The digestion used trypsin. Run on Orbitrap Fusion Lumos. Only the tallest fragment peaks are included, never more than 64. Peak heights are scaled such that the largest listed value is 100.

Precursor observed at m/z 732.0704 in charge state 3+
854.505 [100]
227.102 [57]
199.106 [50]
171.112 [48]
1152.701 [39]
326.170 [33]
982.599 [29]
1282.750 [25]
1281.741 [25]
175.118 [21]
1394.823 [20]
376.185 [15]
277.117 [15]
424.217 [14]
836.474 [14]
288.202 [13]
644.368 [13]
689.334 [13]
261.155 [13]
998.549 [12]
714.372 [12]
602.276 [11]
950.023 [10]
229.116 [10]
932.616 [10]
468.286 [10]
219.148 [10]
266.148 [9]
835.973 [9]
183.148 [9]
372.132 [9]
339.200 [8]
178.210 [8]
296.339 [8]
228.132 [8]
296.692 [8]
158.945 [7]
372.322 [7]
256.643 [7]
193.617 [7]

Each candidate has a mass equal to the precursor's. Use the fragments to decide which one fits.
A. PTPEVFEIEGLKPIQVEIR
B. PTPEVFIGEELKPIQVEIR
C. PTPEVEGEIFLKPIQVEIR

A
Counting the matched b and y ions gives 12 for A, 9 for B and 9 for C.

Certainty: near certain
Marked peaks: 171.11 a2, 175.12 y1, 199.11 b2, 227.10 int. PE, 228.13 int. QV, 229.12 int. EV, 277.12 int. FE, 288.20 y2, 326.17 int. PEV, 339.20 int. PIQ, 376.19 int. EVF, 602.28 int. PEVFE, 644.37 y5, 835.97 y14++, 836.47 y14++ iso1, 854.51 y7, 950.02 y16++, 982.60 y8, 998.55 y17++, 1152.70 y10, 1281.74 y11, 1282.75 y11 iso1, 1394.82 y12